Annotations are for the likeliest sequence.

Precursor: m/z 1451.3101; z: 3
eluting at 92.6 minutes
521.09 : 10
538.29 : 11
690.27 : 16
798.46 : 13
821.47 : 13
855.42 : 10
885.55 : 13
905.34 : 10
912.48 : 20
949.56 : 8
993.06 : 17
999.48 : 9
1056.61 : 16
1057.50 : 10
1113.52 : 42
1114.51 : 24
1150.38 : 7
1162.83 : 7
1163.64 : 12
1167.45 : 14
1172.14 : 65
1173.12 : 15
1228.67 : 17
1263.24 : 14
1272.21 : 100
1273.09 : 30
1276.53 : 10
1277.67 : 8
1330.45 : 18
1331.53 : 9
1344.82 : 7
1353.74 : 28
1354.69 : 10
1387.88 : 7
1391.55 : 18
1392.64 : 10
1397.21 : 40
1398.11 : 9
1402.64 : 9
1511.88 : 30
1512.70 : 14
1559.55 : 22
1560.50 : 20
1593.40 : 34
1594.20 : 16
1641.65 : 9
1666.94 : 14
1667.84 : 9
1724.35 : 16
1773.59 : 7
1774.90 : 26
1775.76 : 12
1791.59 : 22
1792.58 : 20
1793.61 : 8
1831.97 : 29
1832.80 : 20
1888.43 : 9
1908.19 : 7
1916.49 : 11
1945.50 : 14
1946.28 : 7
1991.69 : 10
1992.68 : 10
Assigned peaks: 538.29 (y2), 798.46 (y4), 855.42 (y5), 912.48 (y6), 999.48 (y7), 1056.61 (y8), 1113.52 (y9), 1276.53 (y10), 1391.55 (y11), 1641.65 (y13), 821.47 (y13^2), 885.55 (y14^2), 949.56 (y15^2), 993.06 (y16^2), 1172.14 (y19^2), 1228.67 (y20^2), 1272.21 (y21^2), 1353.74 (y22^2), 1397.21 (y23^2), 1511.88 (y25^2), 1593.40 (y26^2), 1666.94 (y27^2), 1724.35 (y28^2), 1774.90 (y29^2), 1831.97 (y30^2), 1888.43 (y31^2), 1945.50 (y32^2), 690.27 (b6), 905.34 (b8), 1167.45 (b10), 1330.45 (b11), 1559.55 (b13), 1908.19 (b34^2), 1162.83 (y19-H2O^2), 1263.24 (y21-H2O^2), 1344.82 (y22-H2O^2), 1387.88 (y23-H2O^2), 1150.38 (b10-NH3), 1791.59 (b15-H2O), 1991.69 (b17-H2O), 1057.50 (y8 isotope), 1277.67 (y10 isotope), 1331.53 (b11 isotope), 1392.64 (y11 isotope), 1560.50 (b13 isotope), 1792.58 (b15-H2O isotope), 1992.68 (b17-H2O isotope)
Putative IDs: {"(+42.01)-SGFENLNTDFYQTSYSIDDQSQQSYDYGGSGGPYSK(+304.21)": "confident, 99%"}
PTMs: acetylation on the N-terminus and a TMTpro tag on K36
Formula: C184[13C]7H268N44[15N]2O71
Bonds covered: 26 of 35
Organism: Homo sapiens

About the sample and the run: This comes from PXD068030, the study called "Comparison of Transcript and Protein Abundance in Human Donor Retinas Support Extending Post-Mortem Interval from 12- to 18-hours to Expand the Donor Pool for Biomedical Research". Sample organism: Homo sapiens. Sample details: material: retina (macular punch inferior to fovea); mixed in multiplex: post-mortem interval 12 h and 18 h, 7 donors; fraction: high pH fraction 21% acetonitrile. Protease used: trypsin. Measured on Orbitrap Eclipse (CID). The fragment scans are low resolution (about ±0.5 m/z).